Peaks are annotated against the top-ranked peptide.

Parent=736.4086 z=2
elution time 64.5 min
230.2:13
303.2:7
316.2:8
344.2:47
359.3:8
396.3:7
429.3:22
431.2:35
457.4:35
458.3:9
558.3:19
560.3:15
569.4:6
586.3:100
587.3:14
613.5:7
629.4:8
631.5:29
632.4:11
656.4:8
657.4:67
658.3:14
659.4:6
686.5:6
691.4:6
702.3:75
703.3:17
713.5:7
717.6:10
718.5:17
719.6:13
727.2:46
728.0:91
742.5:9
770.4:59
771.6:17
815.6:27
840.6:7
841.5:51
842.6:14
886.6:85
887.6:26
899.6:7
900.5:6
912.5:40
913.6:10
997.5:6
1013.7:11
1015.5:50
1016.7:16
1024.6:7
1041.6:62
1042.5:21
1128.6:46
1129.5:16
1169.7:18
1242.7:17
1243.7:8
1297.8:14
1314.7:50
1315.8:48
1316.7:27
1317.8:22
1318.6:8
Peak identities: y2 +QR at 303.2, y3 +Q at 431.2, y4 +E at 560.3, y5 +A at 631.5, y6 +A at 702.3, y7 +I at 815.6, y8 +A at 886.6, y9 +E at 1015.5, y10 +L at 1128.6, b1 +[TMT6plex]-N at 344.2, b2 +L at 457.4, b3 +E at 586.3, b4 +A at 657.4, b5 +I at 770.4, b6 +A at 841.5, b7 +A at 912.5, b8 +E at 1041.6, b9 +Q at 1169.7, b10 +Q at 1297.8, y9-H2O at 997.5, b3-NH3 at 569.4, b8-NH3 at 1024.6, a1 at 316.2, a2 at 429.3, a3 at 558.3, a4 at 629.4, parent-H2O^2 at 727.2, b2 iso1 at 458.3, b3 iso1 at 587.3, y5 iso1 at 632.4, b4 iso1 at 658.3, y6 iso1 at 703.3, b5 iso1 at 771.6, b6 iso1 at 842.6, y8 iso1 at 887.6, b7 iso1 at 913.6, y9 iso1 at 1016.7, b8 iso1 at 1042.5, y10 iso1 at 1129.5
Possible peptides:
- [TMT6plex]-NLEAIAAEQQR	99%
Elemental formula: C59[13C]4H107N18[15N]O21; Calculated mass: 1470.7993 Da; Error: +2.2 ppm; Share of listed intensity explained: 74%; Taxon: Synechococcus elongatus; Stretches of unproven order: none

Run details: The sample is from Synechococcus elongatus PCC 7942 = FACHB-805. Sample details: strain: PCC 7942; time: dawn; extract: insoluble pellet fraction. Digestion was done with trypsin. Fragmentation was carried out by CID, with Orbitrap Fusion Lumos as the instrument. Fragments were measured at unit resolution, so match them within 0.5 m/z.